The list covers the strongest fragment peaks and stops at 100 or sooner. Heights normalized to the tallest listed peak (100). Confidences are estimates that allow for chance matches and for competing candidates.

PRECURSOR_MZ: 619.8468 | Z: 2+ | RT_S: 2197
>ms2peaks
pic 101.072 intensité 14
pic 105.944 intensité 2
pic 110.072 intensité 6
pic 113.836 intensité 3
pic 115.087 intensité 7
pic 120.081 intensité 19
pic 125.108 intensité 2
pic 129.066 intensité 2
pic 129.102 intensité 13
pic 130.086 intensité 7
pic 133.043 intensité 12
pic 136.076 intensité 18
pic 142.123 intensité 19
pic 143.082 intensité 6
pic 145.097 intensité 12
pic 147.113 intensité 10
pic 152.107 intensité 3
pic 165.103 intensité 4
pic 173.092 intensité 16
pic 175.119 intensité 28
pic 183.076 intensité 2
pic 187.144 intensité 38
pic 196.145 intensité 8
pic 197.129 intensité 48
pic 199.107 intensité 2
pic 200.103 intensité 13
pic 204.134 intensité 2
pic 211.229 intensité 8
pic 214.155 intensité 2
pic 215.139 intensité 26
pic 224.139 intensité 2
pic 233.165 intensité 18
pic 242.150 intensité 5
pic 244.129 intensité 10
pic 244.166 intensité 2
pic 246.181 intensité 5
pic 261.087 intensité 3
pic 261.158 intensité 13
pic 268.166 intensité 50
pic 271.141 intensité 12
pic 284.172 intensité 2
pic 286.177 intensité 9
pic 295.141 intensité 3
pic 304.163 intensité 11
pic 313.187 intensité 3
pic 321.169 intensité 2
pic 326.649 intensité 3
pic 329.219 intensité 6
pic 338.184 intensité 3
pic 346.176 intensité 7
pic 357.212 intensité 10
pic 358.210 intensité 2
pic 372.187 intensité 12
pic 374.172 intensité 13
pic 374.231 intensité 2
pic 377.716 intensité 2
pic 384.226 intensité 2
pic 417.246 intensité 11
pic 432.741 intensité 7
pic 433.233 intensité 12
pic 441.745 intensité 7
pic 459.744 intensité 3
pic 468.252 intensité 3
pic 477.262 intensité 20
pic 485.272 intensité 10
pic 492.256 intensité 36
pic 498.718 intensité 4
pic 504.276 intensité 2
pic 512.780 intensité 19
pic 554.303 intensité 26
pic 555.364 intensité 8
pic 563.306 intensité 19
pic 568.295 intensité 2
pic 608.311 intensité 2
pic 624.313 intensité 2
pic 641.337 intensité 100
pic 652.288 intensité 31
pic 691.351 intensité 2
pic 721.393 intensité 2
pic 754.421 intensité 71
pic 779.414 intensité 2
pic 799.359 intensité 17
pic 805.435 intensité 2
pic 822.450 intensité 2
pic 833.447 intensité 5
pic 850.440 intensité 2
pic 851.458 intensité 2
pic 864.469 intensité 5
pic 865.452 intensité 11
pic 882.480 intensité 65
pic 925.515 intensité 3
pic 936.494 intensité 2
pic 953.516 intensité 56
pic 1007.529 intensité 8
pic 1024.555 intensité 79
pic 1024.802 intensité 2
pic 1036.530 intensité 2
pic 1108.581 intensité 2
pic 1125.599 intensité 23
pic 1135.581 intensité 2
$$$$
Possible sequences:
* ITAAQISHIER (0.99)
Modified residues: none
Chemical formula: C53H91N17O17
Error: +0.9 ppm
Bond coverage: 10 of 10
Protein match: Transcriptional regulator, TPR family (CD630_36680, Q181S0)
Species: Clostridioides difficile
Measured neutral mass: 1237.679 Da
Residues whose order the peaks leave open: none
Matched peaks: 101.072 is immonium Q | 110.072 is immonium H | 115.087 is int. AA-CO | 143.082 is int. AA | 145.097 is int. TA-CO | 173.092 is int. TA | 175.119 is y1 | 187.144 is a2 | 197.129 is b2-H2O | 200.103 is int. AQ | 214.155 is int. QI-CO | 215.139 is b2 | 242.150 is int. QI | 244.129 is int. TAA | 268.166 is b3-H2O | 271.141 is int. AAQ | 286.177 is b3 | 304.163 is y2 | 313.187 is int. AQI | 321.169 is y5²⁺ | 329.219 is a4 | 338.184 is int. ISH | 357.212 is b4 | 372.187 is int. TAAQ | 377.716 is y6²⁺ | 384.226 is int. AAQI | 417.246 is y3 | 432.741 is y7-H2O²⁺ | 433.233 is y7-NH3²⁺ | 441.745 is y7²⁺ | 477.262 is y8²⁺ | 485.272 is b5 | 512.780 is y9²⁺ | 554.303 is y4 | 563.306 is y10²⁺ | 624.313 is y5-NH3 | 641.337 is y5 | 754.421 is y6 | 822.450 is b8 | 864.469 is y7-H2O | 865.452 is y7-NH3 | 882.480 is y7 | 936.494 is y8-NH3 | 953.516 is y8 | 1007.529 is y9-NH3 | 1024.555 is y9 | 1108.581 is y10-NH3 | 1125.599 is y10

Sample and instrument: The origin of the sample is Clostridioides difficile 630. The sample: strain: 630; material: spores; extract: total spore proteins, urea 8 M. Proteins were subjected to digestion with trypsin. Fragmentation: HCD; instrument: Q Exactive HF.